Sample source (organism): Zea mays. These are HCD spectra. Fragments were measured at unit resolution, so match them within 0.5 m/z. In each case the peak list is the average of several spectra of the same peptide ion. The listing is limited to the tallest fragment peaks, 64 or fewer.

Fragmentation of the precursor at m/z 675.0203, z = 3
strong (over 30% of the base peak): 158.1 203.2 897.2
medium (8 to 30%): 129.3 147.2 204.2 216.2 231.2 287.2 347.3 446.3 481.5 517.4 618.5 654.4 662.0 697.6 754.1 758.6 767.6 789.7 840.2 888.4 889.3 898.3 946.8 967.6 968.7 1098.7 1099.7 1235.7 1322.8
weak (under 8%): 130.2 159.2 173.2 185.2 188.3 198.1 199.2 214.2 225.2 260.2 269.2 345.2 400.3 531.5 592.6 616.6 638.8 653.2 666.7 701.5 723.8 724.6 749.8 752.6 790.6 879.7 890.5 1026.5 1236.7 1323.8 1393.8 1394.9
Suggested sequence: MVNTALASHMAEIHAVSIK (0.99)
Mods: none | Elemental formula: C87H147N25O26S2 | Monoisotopic mass: 2022.0391 Da
Fragment matches: 147.2 = y1, 260.2 = y2, 347.3 = y3, 446.3 = y4, 517.4 = y5, 654.4 = y6, 767.6 = y7, 967.6 = y9, 1098.7 = y10, 1235.7 = y11, 618.5 = y11++, 1322.8 = y12, 662.0 = y12++, 1393.8 = y13, 697.6 = y13++, 840.2 = y16++, 897.2 = y17++, 946.8 = y18++, 231.2 = b2, 345.2 = b3, 701.5 = b7, 203.2 = a2, 754.1 = y14++ or b14++, 789.7 = y15++ or b15++, 968.7 = y9 isotope, 1099.7 = y10 isotope, 1236.7 = y11 isotope, 1323.8 = y12 isotope, 1394.9 = y13 isotope